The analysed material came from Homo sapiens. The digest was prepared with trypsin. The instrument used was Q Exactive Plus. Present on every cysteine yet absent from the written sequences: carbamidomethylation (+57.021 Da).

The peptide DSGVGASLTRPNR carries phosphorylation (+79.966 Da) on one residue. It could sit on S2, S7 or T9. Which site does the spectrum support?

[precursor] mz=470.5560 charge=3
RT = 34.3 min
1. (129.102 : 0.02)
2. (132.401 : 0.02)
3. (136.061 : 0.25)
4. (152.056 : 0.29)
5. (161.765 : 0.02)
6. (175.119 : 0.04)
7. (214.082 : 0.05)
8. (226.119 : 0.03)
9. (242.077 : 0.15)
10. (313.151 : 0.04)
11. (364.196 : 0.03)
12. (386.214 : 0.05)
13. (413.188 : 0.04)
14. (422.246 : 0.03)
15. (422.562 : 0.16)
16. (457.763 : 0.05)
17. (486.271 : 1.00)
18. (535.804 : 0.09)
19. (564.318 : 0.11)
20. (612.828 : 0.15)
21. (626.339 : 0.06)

It sits on S2: DS(ph)GVGASLTRPNR. Evidence: y(9) 2+ at 486.271, y(10) 2+ at 535.804 and y(11) 2+ at 564.318. Fits S2. Does not fit S7. The assignment to S2 agrees with y(9) 2+ at 486.271, y(10) 2+ at 535.804 and y(11) 2+ at 564.318, while the assignment to T9 does not.

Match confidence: 0.99
Marked peaks: 175.119 = y(1); 242.077 = b(3)-H3PO4; 386.214 = y(3); 422.246 = y(7) 2+; 457.763 = y(8) 2+; 486.271 = y(9) 2+; 535.804 = y(10) 2+; 564.318 = y(11) 2+; 626.339 = y(5)-NH3